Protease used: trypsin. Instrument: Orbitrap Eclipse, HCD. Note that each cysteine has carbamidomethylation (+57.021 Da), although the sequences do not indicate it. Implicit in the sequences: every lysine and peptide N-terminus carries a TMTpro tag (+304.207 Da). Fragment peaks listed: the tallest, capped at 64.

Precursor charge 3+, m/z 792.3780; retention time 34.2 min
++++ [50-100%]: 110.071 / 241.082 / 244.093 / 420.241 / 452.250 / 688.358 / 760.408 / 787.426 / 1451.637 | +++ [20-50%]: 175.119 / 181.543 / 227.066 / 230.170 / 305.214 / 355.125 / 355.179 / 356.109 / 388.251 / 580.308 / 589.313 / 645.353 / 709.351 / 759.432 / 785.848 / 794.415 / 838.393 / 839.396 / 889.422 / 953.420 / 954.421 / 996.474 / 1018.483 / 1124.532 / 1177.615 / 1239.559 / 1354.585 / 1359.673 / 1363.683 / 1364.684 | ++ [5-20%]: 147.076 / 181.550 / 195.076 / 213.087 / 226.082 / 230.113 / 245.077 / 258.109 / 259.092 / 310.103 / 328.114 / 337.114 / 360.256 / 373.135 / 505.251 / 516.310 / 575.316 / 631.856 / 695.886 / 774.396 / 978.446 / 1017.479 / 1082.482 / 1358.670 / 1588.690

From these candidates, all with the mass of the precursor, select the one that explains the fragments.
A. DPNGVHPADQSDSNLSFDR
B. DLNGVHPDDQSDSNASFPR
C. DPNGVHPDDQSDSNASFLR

It's C: DPNGVHPDDQSDSNASFLR. The b and y ion matches total 10 for A, 3 for B and 12 for C.

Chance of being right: 0.99
Ions assigned:
110.071	immonium H
175.119	y_1
305.214	intact tag
328.114	internal-PDD
420.241	b_1
505.251	internal-PNGVH
688.358	b_4
759.432	a_5
785.848	y_14-18^2
787.426	b_5
794.415	y_7
978.446	y_18^2
996.474	y_9
1124.532	y_10
1239.559	y_11
1354.585	y_12
1451.637	y_13
1588.690	y_14